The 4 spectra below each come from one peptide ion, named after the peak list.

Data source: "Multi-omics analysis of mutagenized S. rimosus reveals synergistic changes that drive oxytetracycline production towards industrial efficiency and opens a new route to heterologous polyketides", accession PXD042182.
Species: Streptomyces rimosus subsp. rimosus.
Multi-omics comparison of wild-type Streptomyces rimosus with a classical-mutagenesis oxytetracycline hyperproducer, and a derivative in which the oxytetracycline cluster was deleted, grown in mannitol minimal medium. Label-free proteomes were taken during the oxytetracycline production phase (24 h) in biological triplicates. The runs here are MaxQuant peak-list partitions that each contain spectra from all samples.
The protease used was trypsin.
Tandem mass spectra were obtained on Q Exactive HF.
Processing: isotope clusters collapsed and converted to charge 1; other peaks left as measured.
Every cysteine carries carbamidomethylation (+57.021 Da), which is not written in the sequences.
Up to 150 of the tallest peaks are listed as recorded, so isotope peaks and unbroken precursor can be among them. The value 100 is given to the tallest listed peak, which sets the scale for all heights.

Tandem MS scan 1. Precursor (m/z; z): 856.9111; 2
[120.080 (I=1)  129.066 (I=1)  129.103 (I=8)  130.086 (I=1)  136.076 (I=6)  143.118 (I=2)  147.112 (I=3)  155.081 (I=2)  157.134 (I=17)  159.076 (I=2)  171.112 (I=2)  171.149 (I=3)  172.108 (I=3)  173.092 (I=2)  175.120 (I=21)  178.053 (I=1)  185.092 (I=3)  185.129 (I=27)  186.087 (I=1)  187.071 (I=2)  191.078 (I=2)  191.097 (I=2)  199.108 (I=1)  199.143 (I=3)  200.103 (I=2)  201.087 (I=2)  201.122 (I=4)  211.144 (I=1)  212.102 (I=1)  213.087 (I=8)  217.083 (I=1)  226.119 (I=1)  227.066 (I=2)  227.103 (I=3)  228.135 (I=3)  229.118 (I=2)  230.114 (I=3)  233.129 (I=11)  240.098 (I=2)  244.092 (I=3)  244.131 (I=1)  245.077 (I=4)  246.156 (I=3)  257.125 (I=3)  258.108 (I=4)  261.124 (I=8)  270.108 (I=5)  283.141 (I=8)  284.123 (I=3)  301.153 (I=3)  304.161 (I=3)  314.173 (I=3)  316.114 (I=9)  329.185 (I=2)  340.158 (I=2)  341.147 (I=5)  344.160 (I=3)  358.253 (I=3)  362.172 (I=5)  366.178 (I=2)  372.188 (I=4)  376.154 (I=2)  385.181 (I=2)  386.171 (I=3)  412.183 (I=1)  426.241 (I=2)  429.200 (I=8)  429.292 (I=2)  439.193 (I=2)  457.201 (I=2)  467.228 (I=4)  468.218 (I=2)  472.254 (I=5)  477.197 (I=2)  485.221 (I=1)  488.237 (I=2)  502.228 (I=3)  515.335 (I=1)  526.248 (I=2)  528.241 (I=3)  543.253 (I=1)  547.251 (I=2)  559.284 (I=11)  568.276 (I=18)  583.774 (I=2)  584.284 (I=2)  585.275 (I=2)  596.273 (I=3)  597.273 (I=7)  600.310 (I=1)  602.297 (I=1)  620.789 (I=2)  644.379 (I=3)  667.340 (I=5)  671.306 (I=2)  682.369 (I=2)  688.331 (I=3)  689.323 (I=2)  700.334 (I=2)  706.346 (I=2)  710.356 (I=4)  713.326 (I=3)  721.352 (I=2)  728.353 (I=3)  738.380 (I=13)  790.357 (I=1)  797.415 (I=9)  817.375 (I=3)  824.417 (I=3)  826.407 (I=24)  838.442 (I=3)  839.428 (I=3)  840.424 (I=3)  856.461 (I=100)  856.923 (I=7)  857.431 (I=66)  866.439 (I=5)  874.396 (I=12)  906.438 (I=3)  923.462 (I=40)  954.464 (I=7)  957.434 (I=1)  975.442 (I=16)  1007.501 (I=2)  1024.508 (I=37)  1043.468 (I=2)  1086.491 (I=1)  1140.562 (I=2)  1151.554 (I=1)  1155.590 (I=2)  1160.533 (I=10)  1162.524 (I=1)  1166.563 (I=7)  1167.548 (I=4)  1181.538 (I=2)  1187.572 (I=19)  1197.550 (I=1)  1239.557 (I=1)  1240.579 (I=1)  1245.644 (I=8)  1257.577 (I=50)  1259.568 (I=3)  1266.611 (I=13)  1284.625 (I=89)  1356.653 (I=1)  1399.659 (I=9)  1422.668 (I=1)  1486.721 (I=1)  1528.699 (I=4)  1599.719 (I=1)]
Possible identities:
1) LAEDPYTGQAVTYER (99%)
Elemental formula: C75H113N19O27
Share of listed intensity explained: 47%
Backbone bonds with an ion: 14 of 14
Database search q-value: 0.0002
Organism: Streptomyces rimosus
Observed mass: 1711.808 Da
Fragment annotation:
ion	m/z
y11	1284.625
y8	923.462
y9	1024.508
b2	185.129
y1	175.120
y10	1187.572
y4	568.276
a2	157.134
b9	975.442
y6	738.380
y11-H2O	1266.611
internal PY-CO	233.129
internal AED	316.114
y12	1399.659
internal DP	213.087
internal PY	261.124
b4	429.200
Imm-Y	136.076
y7	866.439
y5	667.340
internal PYT	362.172
y3	467.228
y13	1528.699
internal VT	201.122
internal ED	245.077
internal DP-CO	185.092
y2	304.161
internal GQA	257.125
y8-NH3	906.438
internal QA-CO	172.108
internal PYT-H2O	344.160
b3	314.173
internal AE	201.087
y6-NH3	721.352
internal AV	171.112
internal DPY	376.154
internal TG	159.076
b6	689.323
internal ED-H2O	227.066
internal PYTGQ	547.251
internal AE-CO	173.092
b6-H2O	671.306
internal QA	200.103
y12++	700.334
internal AV-CO	143.118
internal DPYT	477.197
b5	526.248
y14	1599.719
internal ED-CO	217.083
internal GQ	186.087
b9-H2O	957.434
b7	790.357

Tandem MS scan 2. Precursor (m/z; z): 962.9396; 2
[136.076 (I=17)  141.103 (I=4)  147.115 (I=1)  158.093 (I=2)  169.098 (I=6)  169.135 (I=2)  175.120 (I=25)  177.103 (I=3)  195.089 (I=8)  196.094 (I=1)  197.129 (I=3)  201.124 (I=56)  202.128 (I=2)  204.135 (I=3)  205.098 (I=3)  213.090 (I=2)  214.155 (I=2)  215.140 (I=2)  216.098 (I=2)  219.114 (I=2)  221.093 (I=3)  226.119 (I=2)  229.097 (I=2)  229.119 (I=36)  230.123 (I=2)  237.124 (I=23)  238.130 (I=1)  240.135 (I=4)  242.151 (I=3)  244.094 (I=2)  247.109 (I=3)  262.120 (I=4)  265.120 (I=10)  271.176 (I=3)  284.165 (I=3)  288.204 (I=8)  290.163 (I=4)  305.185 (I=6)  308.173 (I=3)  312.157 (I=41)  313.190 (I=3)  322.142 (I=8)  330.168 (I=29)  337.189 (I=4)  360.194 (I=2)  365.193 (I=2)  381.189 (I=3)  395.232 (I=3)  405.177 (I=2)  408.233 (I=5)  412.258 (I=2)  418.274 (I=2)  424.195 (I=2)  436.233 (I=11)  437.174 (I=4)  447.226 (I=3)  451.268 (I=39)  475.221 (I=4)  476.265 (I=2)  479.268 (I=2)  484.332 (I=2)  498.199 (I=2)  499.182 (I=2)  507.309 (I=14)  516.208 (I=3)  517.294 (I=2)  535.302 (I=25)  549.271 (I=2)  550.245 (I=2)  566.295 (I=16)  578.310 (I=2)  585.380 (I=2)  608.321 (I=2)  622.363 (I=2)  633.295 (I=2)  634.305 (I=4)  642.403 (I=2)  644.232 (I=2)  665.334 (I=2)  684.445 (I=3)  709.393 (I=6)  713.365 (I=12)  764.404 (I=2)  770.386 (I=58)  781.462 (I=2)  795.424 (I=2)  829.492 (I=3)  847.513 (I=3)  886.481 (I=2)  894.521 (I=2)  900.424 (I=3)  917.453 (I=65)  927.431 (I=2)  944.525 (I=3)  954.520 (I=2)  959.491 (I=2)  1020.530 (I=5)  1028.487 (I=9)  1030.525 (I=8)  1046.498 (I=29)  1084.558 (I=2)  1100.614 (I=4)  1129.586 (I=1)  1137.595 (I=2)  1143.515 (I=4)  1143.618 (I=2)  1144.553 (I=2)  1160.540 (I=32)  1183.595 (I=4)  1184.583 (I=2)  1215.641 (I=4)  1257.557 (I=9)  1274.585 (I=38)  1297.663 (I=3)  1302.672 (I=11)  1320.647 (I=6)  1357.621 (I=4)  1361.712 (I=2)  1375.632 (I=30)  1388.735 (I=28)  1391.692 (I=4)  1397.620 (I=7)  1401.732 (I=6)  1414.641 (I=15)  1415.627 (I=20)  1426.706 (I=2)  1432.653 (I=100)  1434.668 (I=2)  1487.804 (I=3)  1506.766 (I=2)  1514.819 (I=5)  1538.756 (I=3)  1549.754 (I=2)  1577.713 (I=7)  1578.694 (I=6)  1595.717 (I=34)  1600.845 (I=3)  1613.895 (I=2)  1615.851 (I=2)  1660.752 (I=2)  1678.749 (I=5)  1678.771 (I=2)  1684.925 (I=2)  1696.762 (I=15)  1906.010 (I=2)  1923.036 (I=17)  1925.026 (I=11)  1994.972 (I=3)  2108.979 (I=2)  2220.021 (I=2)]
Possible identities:
1) DITYGTNNEFGFDYLR (99%)
Elemental formula: C87H121N21O29
Share of listed intensity explained: 69%
Backbone bonds with an ion: 14 of 15
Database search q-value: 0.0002
Organism: Streptomyces rimosus
Observed mass: 1923.865 Da
Fragment annotation:
ion	m/z
y12	1432.653
y7	917.453
y6	770.386
a2	201.124
b3-H2O	312.157
y3	451.268
y10	1274.585
b2	229.119
y13	1595.717
y9	1160.540
y11	1375.632
y8	1046.498
b3	330.168
y1	175.120
internal TY-CO	237.124
y12-NH3	1415.627
Imm-Y	136.076
y4	566.295
y14	1696.762
y12-H2O	1414.641
y5	713.365
internal TY	265.120
y10-NH3	1257.557
y8-H2O	1028.487
internal TYG	322.142
y2	288.204
y13-H2O	1577.713
y13-NH3	1578.694
y14-H2O	1678.749
y11-H2O	1357.621
b4-H2O	475.221
y9-NH3	1143.515
internal IT-H2O	197.129
internal FG	205.098
internal FG-CO	177.103
y2-NH3	271.176
internal YG	221.093
y7-NH3	900.424
internal TY-H2O	247.109
a2 isotope	202.128
internal IT	215.140
internal TN	216.098
y4-NH3	549.271
b2 isotope	230.123
internal NE	244.094
y1-NH3	158.093
b6-H2O	633.295
internal TY-CO isotope	238.130

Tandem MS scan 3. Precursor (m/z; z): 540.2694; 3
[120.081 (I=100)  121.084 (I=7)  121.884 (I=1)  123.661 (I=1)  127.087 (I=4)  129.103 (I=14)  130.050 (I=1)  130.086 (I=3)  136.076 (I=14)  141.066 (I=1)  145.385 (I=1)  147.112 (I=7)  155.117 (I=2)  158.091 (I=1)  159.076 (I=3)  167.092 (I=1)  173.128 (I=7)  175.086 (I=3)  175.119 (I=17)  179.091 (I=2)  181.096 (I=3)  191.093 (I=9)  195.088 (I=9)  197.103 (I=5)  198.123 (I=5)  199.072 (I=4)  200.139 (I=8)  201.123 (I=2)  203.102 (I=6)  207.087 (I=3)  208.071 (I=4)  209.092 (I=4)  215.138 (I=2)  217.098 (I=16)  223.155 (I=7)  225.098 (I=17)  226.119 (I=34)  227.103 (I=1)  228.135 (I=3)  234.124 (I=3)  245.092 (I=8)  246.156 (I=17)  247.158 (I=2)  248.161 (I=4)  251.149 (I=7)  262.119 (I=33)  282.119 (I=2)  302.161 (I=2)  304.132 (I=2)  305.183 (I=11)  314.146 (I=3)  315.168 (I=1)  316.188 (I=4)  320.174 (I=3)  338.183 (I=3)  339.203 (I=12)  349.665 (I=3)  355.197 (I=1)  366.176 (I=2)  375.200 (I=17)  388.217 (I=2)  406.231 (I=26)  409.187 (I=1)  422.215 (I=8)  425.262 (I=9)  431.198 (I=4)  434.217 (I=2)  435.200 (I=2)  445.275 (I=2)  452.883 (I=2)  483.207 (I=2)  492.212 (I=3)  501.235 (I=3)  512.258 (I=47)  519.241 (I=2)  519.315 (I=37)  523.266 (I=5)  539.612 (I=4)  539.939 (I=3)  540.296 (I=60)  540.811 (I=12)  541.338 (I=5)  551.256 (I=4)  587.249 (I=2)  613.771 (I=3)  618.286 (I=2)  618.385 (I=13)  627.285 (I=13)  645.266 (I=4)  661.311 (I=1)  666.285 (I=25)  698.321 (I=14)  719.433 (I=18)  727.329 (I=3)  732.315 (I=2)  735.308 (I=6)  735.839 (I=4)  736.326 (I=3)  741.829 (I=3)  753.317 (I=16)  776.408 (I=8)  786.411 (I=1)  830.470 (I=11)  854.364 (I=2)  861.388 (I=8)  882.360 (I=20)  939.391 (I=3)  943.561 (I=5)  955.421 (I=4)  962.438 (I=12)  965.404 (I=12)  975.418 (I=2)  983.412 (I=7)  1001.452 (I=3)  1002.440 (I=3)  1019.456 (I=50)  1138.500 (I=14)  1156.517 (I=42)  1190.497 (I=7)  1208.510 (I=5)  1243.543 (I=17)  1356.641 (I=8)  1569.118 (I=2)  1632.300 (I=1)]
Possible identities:
1) EPGREDSETVLTGTK (99%)
Elemental formula: C66H111N19O28
Share of listed intensity explained: 21%
Backbone bonds with an ion: 8 of 14
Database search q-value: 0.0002
Organism: Streptomyces rimosus
Observed mass: 1617.786 Da
Fragment annotation:
ion	m/z
y5	519.315
y4	406.231
b6-H2O	666.285
b8-H2O	882.360
y7	719.433
b7-H2O	753.317
y1-H2O	129.103
y6	618.385
y8-H2O	830.470
y3	305.183
b4-H2O	422.215
y1	147.112
b9-H2O	983.412
b2-H2O	209.092
y2	248.161
b5-H2O	551.256
y1-NH3	130.086
b9-H2O++	492.212
y4-H2O	388.217
b2	227.103

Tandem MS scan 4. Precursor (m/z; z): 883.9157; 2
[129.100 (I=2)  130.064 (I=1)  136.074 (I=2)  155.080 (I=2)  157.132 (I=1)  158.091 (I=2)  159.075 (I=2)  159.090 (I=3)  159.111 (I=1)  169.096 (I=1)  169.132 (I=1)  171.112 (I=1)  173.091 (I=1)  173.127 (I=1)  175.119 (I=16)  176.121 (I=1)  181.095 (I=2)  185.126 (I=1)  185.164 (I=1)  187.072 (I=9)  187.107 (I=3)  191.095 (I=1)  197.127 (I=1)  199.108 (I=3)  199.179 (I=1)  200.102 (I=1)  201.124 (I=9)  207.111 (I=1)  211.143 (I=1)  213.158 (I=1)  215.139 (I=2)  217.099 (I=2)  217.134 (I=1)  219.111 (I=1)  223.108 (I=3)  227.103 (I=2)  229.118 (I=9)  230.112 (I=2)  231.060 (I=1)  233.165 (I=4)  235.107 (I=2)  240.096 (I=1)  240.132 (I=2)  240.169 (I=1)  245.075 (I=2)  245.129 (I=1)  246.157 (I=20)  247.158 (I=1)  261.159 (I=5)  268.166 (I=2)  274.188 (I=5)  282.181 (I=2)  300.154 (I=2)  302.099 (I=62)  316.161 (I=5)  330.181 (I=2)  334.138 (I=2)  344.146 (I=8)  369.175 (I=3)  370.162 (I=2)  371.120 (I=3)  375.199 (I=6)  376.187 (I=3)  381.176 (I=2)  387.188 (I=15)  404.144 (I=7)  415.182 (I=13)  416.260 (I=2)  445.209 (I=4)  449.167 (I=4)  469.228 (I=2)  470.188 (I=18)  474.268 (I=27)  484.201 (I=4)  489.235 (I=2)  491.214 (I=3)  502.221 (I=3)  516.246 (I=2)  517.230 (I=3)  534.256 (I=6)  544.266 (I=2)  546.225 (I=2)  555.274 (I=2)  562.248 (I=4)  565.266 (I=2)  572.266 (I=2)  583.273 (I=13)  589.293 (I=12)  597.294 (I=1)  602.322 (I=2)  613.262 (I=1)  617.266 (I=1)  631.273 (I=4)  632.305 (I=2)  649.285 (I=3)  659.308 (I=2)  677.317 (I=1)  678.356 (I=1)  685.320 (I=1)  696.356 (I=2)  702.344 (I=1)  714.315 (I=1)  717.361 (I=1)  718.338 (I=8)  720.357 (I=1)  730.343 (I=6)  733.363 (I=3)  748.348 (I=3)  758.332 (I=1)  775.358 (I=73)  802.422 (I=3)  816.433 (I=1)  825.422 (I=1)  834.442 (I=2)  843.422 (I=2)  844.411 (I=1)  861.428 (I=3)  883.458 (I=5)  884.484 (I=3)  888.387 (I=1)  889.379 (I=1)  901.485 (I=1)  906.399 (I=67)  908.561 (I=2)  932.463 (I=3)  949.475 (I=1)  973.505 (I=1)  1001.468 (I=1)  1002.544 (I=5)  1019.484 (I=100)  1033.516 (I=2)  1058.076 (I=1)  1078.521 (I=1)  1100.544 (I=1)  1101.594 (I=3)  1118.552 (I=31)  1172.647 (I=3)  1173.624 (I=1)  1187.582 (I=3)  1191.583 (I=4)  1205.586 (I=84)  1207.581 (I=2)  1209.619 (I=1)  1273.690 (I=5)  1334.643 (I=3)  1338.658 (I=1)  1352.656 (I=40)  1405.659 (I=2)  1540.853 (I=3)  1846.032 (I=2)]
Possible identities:
1) ADDLFSVLMGEDVEAR (99%)
Elemental formula: C75H119N19O28S
Share of listed intensity explained: 75%
Backbone bonds with an ion: 14 of 15
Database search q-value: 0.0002
Organism: Streptomyces rimosus
Observed mass: 1765.817 Da
Fragment annotation:
ion	m/z
y9	1019.484
y11	1205.586
y7	775.358
y8	906.399
b3	302.099
y12	1352.656
y10	1118.552
y4	474.268
y2	246.157
y1	175.119
a4	387.188
b4	415.182
y5	589.293
internal DL	229.118
internal DL-CO	201.124
b2	187.072
y6	718.338
internal DDL	344.146
a5	534.256
b7-H2O	730.343
y3	375.199
internal LF	261.159
b5	562.248
b6-H2O	631.273
internal LF-CO	233.165
b6	649.285
y12-H2O	1334.643
y11-H2O	1187.582
b7	748.348
internal DLF	376.187
internal SV	187.107
internal DDLF	491.214
internal FS	235.107
a2	159.075
y5-NH3	572.266
internal VEA	300.154
internal FS-H2O	217.099
b8-H2O	843.422
y1-NH3	158.091
internal ED	245.075
internal DD	231.060
internal SV-H2O	169.096
y9-H2O	1001.468
internal VL-CO	185.164
internal VL	213.158
a7	720.357
y10-H2O	1100.544
internal FS-CO	207.111
internal SV-CO	159.111
y2 isotope	247.158
y8-NH3	889.379
y1 isotope	176.121
y8-H2O	888.387
y7-NH3	758.332